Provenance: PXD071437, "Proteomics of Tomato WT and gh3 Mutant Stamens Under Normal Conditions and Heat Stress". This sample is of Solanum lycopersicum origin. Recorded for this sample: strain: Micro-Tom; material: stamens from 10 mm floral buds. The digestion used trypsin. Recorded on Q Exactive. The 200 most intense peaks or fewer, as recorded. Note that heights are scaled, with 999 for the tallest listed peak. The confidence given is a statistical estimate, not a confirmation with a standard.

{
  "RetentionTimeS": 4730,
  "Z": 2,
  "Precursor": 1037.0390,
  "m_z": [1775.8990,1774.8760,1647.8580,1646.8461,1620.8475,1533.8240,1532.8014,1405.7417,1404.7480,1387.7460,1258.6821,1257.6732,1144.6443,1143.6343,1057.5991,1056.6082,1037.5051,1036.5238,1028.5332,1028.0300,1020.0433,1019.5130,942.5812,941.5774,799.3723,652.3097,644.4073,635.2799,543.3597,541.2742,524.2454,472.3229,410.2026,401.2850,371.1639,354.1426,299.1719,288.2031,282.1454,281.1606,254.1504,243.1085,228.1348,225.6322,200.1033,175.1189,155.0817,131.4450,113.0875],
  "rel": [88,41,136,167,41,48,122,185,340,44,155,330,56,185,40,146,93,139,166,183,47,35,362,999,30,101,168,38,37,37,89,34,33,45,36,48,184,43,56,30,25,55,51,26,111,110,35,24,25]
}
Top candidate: QAVQNQFNSDPSITAALLR
ID confidence: 0.99
Chemical formula: C89H145N27O30
Theoretical neutral mass: 2072.0651 Da
Share of listed intensity explained: 85%
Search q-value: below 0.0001
Labelled peaks:
* 175.1189 = y1
* 200.1033 = b2
* 228.1348 = int VQ
* 243.1085 = int QN
* 281.1606 = b3-H2O
* 282.1454 = b3-NH3
* 288.2031 = y2
* 299.1719 = b3
* 371.1639 = int QNQ
* 401.2850 = y3
* 410.2026 = b4-NH3
* 472.3229 = y4
* 524.2454 = b5-NH3
* 541.2742 = b5
* 543.3597 = y5
* 644.4073 = y6
* 652.3097 = b6-NH3
* 799.3723 = b7-NH3
* 941.5774 = y9
* 942.5812 = y9 13C
* 1028.0300 = p-H2O 2+
* 1028.5332 = p-H2O 2+ 13C
* 1056.6082 = y10
* 1143.6343 = y11
* 1144.6443 = y11 13C
* 1257.6732 = y12
* 1258.6821 = y12 13C
* 1404.7480 = y13
* 1405.7417 = y13 13C
* 1532.8014 = y14
* 1646.8461 = y15
* 1647.8580 = y15 13C